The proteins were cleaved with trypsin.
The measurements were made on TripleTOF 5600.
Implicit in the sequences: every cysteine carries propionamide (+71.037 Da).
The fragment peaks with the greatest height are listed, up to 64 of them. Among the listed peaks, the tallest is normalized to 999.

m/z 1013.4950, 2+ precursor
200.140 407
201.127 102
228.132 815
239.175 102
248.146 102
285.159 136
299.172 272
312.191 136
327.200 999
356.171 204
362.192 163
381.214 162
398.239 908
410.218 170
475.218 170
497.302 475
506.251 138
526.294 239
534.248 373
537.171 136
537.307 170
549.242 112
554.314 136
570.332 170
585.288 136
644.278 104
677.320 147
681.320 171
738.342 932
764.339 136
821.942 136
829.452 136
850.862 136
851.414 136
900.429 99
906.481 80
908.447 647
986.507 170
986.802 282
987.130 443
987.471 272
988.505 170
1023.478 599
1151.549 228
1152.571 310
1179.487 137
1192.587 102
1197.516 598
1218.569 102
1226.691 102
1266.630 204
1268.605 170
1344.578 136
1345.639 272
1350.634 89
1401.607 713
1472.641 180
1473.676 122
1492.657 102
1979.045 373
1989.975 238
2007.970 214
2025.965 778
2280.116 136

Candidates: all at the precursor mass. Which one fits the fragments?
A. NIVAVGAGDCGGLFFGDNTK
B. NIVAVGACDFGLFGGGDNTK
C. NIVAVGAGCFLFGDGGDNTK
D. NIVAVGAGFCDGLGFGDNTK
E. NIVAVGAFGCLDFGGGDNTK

D. b and y ions that find a matching peak: 10 for A, 8 for B, 9 for C, 16 for D and 10 for E.

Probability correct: 0.90
Ions assigned: 200.140 a2, 228.132 b2, 299.172 AVGA internal, 327.200 b3, 381.214 b4-17, 398.239 b4, 497.302 b5, 534.248 y5, 537.307 b6-17, 681.320 y6, 738.342 y7, 829.452 b9, 851.414 y8, 908.447 y9, 1023.478 y10, 1179.487 y11-18, 1197.516 y11, 1344.578 y12, 1345.639 b14, 1401.607 y13, 1472.641 y14, 2025.965 p